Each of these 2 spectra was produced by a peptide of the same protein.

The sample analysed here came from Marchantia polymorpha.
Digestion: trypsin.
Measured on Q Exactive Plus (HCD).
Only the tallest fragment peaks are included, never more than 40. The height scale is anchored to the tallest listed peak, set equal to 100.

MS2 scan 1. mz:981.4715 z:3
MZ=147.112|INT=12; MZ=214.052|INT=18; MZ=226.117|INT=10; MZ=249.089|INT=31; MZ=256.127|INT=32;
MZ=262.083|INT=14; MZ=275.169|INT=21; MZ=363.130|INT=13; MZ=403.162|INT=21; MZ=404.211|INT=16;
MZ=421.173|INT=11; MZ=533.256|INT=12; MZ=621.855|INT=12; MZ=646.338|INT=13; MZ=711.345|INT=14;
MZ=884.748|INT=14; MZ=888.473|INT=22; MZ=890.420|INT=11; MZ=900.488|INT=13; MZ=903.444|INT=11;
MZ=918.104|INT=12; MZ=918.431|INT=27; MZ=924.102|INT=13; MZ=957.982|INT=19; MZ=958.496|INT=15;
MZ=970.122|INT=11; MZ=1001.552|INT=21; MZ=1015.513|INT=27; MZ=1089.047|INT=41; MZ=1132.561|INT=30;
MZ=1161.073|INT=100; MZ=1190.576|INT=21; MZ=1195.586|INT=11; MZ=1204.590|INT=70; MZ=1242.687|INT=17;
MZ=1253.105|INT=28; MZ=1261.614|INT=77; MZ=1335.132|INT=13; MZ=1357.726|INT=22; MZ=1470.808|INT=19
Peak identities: y1 +K (147.112); y3 +GA (275.169); y4 +E (404.211); y5 +E (533.256); y6 +L (646.338); y8 +NK (888.473); y9 +I (1001.552); y11 +QL (1242.687); y11^2 (621.855); y12 +D (1357.726); y13 +I (1470.808); y16^2 +ESI (900.488); y18^2 +DD (1015.513); y19^2 +F (1089.047); y20^2 +S (1132.561); y21^2 +G (1161.073); y22^2 +S (1204.590); y23^2 +N (1261.614); y24^2 +M[Oxidation] (1335.132); y24^3 (890.420); y25^3 +T (924.102); b4 (421.173); y22-H2O^2 (1195.586); y23-NH3^2 (1253.105); b3-H2O (256.127); b4-H2O (403.162); internal TM[Oxidation] (249.089); internal M[Oxidation]N (262.083); internal TM[Oxidation]N (363.130)
Call: ATTM[Oxidation]NSGSFDDESIIDQLINKLEEGAK
Confidence in the match: 99%
Lower-ranked matches: -

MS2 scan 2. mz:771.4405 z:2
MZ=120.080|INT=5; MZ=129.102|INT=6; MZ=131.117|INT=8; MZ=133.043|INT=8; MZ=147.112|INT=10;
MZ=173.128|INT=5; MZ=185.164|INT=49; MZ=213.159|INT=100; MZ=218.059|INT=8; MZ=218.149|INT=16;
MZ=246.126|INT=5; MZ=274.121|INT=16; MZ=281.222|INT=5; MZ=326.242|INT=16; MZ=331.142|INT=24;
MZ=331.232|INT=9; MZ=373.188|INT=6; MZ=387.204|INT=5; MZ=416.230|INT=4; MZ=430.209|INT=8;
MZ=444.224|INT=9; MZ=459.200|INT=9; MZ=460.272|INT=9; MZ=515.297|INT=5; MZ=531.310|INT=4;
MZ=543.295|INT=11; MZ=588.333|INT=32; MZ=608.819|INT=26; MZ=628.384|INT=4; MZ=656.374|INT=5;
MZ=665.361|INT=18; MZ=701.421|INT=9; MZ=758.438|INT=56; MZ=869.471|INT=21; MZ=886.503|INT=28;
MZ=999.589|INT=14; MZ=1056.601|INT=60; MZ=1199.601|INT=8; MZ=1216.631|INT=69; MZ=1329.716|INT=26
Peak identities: y1 +K (147.112); y2 +A (218.149); y3 +I (331.232); y4 +E (460.272); y5 +A (531.310); y6 +G (588.333); y7 +L (701.421); y8 +G (758.438); y9 +Q (886.503); y10 +L (999.589); y11 +G (1056.601); y12 +C[Carbamidomethyl] (1216.631); y12^2 (608.819); y13 +I (1329.716); y13^2 (665.361); b2 +VL (213.159); b3 +I (326.242); b5 +C[Carbamidomethyl]G (543.295); b6 +L (656.374); y1-H2O (129.102); y9-NH3 (869.471); y12-NH3 (1199.601); a2 (185.164); a5 (515.297); a6 (628.384); internal C[Carbamidomethyl]G (218.059); internal IC[Carbamidomethyl]-CO (246.126); internal IC[Carbamidomethyl] (274.121); internal IC[Carbamidomethyl]G (331.142); internal LIC[Carbamidomethyl] (387.204); internal LIC[Carbamidomethyl]G (444.224); internal C[Carbamidomethyl]GLQ (459.200); imm. C(cam) (133.043)
Call: VLIC[Carbamidomethyl]GLQGLGAEIAK
Confidence in the match: 99%
Lower-ranked matches: -

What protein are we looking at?
E1 ubiquitin-activating enzyme (AXG93_421s1070, A0A176VKI0).

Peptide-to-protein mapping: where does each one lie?
VLICGLQGLGAEIAK (74-88), ATTMNSGSFDDESIIDQLINKLEEGAK (817-843).

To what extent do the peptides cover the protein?
42 out of 1055 residues (4%).